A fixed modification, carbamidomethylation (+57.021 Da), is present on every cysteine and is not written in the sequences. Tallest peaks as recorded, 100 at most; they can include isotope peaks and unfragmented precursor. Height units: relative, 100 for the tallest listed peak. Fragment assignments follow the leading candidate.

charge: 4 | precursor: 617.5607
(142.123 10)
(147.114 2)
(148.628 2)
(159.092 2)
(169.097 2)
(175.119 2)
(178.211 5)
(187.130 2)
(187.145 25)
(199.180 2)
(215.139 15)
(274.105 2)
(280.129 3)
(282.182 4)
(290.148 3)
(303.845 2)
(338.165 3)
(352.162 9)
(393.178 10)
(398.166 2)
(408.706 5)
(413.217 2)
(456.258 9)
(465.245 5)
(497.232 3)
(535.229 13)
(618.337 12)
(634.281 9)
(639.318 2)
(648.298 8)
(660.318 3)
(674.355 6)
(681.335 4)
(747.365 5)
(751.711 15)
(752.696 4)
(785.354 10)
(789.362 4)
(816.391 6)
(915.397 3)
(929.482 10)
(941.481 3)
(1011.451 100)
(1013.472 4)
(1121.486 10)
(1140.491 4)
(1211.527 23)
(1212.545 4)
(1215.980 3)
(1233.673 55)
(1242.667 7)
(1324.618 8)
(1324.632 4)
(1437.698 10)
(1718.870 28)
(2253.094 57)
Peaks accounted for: 175.12 y(1); 290.15 y(2); 648.30 y(5); 785.35 y(6); 393.18 y(6)^2+; 1011.45 y(8); 1140.49 y(9); 1211.53 y(10); 1324.62 y(11); 1437.70 y(12); 1718.87 y(15); 2253.09 y(20); 215.14 b(2); 187.15 a(2); 169.10 int(PA); 282.18 int(PAL); 398.17 int(PDNA); 535.23 int(PDNAH)
Interpretation: ITPDNAHPALLLAEPEHTQEDR 0.99
Modifications: none
Molecular formula: C106H167N31O37
Mass error: -0.1 ppm
Matched intensity: 58%
Bond coverage: 11 of 21
Protein: Breast cancer type 1 susceptibility protein-like isoform X1 (LOC113497643, A0A7E5VXI2)
Residues: 1133-1154
Species: Trichoplusia ni
Measured neutral mass: 2466.214 Da
Residues the ladder does not order: I1-T2, P3-H7, P8-L10, P15-E16, T18-E20

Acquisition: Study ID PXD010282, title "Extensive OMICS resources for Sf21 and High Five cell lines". The study covers Spodoptera frugiperda and Trichoplusia ni. Conditions of this sample: strain: High Five; material: cells; extract: tryptic peptides, high pH reversed-phase prefractionated; method: MaxQuant Andromeda peak list, HCD FTMS. Digestion: trypsin. These are deconvoluted peaks, so an ion of higher charge, the precursor included, can appear at its 1+ m/z.